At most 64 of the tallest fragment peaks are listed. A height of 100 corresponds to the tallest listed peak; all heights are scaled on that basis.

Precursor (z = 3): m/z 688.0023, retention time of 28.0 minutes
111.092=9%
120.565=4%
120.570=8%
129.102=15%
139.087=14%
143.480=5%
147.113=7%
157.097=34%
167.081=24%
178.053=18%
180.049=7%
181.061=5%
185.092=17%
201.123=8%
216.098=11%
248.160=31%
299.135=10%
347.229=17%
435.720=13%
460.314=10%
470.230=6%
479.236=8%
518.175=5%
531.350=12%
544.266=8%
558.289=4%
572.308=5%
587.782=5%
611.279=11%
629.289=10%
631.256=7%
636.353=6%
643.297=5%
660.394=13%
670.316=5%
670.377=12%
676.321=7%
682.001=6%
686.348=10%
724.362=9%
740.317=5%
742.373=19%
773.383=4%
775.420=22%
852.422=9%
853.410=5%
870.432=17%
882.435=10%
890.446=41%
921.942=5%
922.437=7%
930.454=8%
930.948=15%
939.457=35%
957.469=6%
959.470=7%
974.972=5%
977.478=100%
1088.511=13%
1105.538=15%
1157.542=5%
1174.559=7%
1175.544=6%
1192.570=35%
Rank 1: [Acetyl]-AANSKDIQSQSDDEALVTK (confidence 70%)
Peak annotations:
147.113: y_1
248.160: y_2
347.229: y_3
460.314: y_4
531.350: y_5
660.394: y_6
775.420: y_7
890.446: y_8
977.478: y_9
1105.538: y_10
1192.570: y_11
882.435: y_16^2+
939.457: y_17^2+
974.972: y_18^2+
185.092: b_2
299.135: b_3
629.289: b_6
742.373: b_7
870.432: b_8
435.720: b_8^2+
957.469: b_9
479.236: b_9^2+
129.102: y_1-H2O
959.470: y_9-H2O
1088.511: y_10-NH3
544.266: y_10-H2O^2+
1174.559: y_11-H2O
1175.544: y_11-NH3
587.782: y_11-H2O^2+
930.454: y_17-H2O^2+
930.948: y_17-NH3^2+
167.081: b_2-H2O
611.279: b_6-H2O
724.362: b_7-H2O
852.422: b_8-H2O
853.410: b_8-NH3
470.230: b_9-H2O^2+
157.097: a_2
682.001: precursor-H2O^3+
201.123: VT internal
216.098: QS internal

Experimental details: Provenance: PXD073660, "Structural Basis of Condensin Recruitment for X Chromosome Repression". The sample analysed here came from Caenorhabditis elegans. Proteins were proteolysed with trypsin. Instrument: Orbitrap Ascend.